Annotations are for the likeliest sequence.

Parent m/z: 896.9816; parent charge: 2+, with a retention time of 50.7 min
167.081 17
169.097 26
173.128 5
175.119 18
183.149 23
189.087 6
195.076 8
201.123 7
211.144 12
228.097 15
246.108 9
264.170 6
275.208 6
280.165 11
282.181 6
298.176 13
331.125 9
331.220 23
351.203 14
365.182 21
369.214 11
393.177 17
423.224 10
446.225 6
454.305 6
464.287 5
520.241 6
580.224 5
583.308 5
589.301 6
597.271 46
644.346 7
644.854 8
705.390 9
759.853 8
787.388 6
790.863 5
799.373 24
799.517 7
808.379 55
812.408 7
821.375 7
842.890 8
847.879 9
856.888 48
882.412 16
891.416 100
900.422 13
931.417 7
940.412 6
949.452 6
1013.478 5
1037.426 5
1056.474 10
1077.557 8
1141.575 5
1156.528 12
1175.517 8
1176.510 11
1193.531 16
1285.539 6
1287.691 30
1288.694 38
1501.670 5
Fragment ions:
275.208 → y2 +KK
705.390 → y6
949.452 → y8 +ED
1077.557 → y9 +K
1287.691 → y11 +PI
644.346 → y11 2+
189.087 → b2 +ST
246.108 → b3 +G
393.177 → b4 +F
228.097 → b3-H2O
365.182 → a4
644.854 → y11 2+ 13C
1288.694 → y11 13C
Leading candidate: STGFIPIKEDFGPEKK (confidence 0.90)
Modified residues: none; Formula: C83H129N19O25; Theoretical neutral mass: 1791.9407 Da; Mass error: +4.4 ppm; Matched intensity: 20%; Backbone bonds with an ion: 8 of 15; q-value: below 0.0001; Neutral mass: 1791.949 Da; Order taken from the database: S1-T2, P6-I7, E9-D10, F11-E14

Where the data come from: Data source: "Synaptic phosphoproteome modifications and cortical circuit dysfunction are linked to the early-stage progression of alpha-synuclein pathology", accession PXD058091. Sample organism: Mus musculus. The sample was digested using trypsin. Acquisition details: instrument Orbitrap Fusion Lumos, fragmentation HCD.